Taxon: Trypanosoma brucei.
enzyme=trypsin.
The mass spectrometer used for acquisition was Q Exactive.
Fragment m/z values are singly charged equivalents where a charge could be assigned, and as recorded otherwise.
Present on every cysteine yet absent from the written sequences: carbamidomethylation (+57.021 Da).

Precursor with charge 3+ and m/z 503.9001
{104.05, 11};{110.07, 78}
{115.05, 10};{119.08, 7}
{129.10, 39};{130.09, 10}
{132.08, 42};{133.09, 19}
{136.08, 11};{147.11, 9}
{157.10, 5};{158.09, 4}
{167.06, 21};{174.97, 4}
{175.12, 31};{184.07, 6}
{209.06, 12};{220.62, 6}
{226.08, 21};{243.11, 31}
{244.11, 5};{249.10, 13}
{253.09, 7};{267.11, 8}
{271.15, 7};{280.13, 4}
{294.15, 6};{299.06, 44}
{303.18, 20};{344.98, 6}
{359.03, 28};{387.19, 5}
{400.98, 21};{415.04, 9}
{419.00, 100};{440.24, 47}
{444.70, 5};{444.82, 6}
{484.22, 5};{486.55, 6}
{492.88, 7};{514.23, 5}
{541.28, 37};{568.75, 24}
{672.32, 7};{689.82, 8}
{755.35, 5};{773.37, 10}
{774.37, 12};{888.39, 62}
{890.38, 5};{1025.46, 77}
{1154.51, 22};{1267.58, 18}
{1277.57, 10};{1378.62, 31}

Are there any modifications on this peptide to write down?
No reportable modification.

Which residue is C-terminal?
Arginine [R].

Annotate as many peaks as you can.
- y1, 175.12
- y2, 303.18
- y3, 440.24
- y3++, 220.62
- y4, 541.28
- y4++, 271.15
- y5, 672.32
- y6, 773.37
- y6++, 387.19
- y7, 888.39
- y7++, 444.70
- y8, 1025.46
- y9, 1154.51
- y10, 1267.58
- b2, 243.11
- y1-NH3, 158.09
- y6-H2O, 755.35
- y9-H2O++, 568.75
- y11-NH3, 1378.62
- y11-NH3++, 689.82
- b2-NH3, 226.08
- internal-EH-H2O, 249.10
- internal-HD, 253.09
- internal-EH, 267.11
- Imm-M, 104.05
- Imm-H, 110.07

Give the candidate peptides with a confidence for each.
NQIEHDTMTHQR (0.99)

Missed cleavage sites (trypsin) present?
No site was missed.

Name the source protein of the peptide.
Intraflagellar transport protein-like protein (Tb07.28B13.700, Q57WF2), residues 414 to 425.

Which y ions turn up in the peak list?
y1, y2, y3, y4, y5, y6, y7, y8, y9 and y10.